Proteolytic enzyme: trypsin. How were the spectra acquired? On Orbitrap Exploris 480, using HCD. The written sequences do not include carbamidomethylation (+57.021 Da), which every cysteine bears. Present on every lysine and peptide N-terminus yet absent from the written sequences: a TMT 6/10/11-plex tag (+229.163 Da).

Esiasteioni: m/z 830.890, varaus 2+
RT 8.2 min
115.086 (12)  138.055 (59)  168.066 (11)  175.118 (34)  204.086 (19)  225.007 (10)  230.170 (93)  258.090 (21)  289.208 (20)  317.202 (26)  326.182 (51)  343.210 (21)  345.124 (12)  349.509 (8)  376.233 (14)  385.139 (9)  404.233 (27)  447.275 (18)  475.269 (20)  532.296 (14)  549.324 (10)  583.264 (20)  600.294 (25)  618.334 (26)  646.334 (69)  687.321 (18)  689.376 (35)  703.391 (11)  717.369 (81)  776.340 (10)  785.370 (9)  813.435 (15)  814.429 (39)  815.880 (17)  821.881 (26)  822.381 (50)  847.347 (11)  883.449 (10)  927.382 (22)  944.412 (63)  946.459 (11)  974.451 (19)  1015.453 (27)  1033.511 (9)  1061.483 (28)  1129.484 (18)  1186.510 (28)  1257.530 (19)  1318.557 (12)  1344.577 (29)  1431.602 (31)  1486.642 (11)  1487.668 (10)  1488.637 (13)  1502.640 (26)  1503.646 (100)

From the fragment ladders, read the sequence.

At charge 2+, a precursor m/z of 830.890 gives a neutral mass of 1659.765 Da.

y ladder from the C-terminus, baseline water + proton = 19.018:
y1 175.118: +156.100 = R
y3 343.210: +168.092 = maybe A + P; order not shown
y5 600.294: +257.084 = maybe C(+57.02) + P, or E + Q; order not shown
y6 687.321: +87.027 = S
y7 847.347: +160.026 = C(+57.02)
y8 944.412: +97.065 = P
y9 1015.453: +71.041 = A
y10 1129.484: +114.031 = N
y11 1186.510: +57.026 = G
y12 1257.530: +71.020 = A
y13 1344.577: +87.047 = S
End of the y ladder to MH+: 316.20 = S with the terminal +229.16

b series, N-terminal end first, starting from the mass of a proton (1.007):
b1 317.202: +316.195 = S with the terminal +229.16
b2 404.233: +87.031 = S
b3 475.269: +71.036 = A
b4 532.296: +57.027 = G
b5 646.334: +114.038 = N
b6 717.369: +71.035 = A
b7 814.429: +97.060 = P
b8 974.451: +160.022 = C(+57.02)
b9 1061.483: +87.032 = S
b11 1318.557: +257.074 = maybe C(+57.02) + P; order not shown
b13 1486.642: +168.085 = maybe A + P; order not shown
MH+ - H2O - last b ion: 156.12 = R

Result: SSAGNAPCS(257.074 Da)(168.085 Da)R, incomplete where a mass is shown.

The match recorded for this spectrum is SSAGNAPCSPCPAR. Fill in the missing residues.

- PC(+57.02): calculated 257.083, observed 257.074
- PA: calculated 168.090, observed 168.085
The peptide's calculated mass is 1659.766 Da.

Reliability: secure
Assigned peaks:
230.170  cleaved tag
717.369  b6
646.334  b5
944.412  y8
326.182  y3-NH3
822.381  precursor-NH3^2+
814.429  b7
689.376  a6
175.118  y1
1344.577  y13
1186.510  y11
1061.483  b9
1015.453  y9
404.233  b2
317.202  b1
821.881  precursor-H2O^2+
600.294  y5
927.382  y8-NH3
258.090  internal PC
343.210  y3
289.208  a1
475.269  b3
583.264  y5-NH3
1257.530  y12
974.451  b8
1129.484  y10
447.275  a3
687.321  y6
376.233  a2
532.296  b4
1318.557  b11
345.124  internal PCS
946.459  a8
1486.642  b13
847.347  y7